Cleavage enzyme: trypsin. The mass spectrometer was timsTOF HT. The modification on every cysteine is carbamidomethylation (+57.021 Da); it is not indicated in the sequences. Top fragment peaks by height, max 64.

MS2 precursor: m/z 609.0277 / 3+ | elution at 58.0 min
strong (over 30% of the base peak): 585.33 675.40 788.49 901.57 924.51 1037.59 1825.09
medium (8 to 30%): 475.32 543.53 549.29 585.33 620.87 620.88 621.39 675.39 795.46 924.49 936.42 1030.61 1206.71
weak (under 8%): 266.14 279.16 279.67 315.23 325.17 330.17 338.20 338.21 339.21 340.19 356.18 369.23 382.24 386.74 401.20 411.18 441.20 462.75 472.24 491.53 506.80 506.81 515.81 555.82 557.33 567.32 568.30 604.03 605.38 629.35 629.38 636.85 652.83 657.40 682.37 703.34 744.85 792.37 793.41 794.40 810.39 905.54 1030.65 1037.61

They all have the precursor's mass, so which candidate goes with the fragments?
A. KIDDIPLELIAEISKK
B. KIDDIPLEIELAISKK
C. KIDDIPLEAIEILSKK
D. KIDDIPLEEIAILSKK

The answer is A.

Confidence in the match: 0.99
Fragment assignments: 330.17 is int(EIS), 338.21 is y6(2+), 339.21 is b3-H2O, 340.19 is b3-NH3, 401.20 is int(AEIS), 441.20 is int(DDIP), 462.75 is b8(2+), 472.24 is b4, 475.32 is y4, 506.81 is y9-H2O(2+), 515.81 is y9(2+), 557.33 is a5, 567.32 is b5-H2O, 568.30 is b5-NH3, 585.33 is b5, 620.88 is y11(2+), 657.40 is y6-H2O, 675.40 is y6, 682.37 is b6, 788.49 is y7, 795.46 is b7, 901.57 is y8, 924.51 is b8, 1030.61 is y9, 1037.59 is b9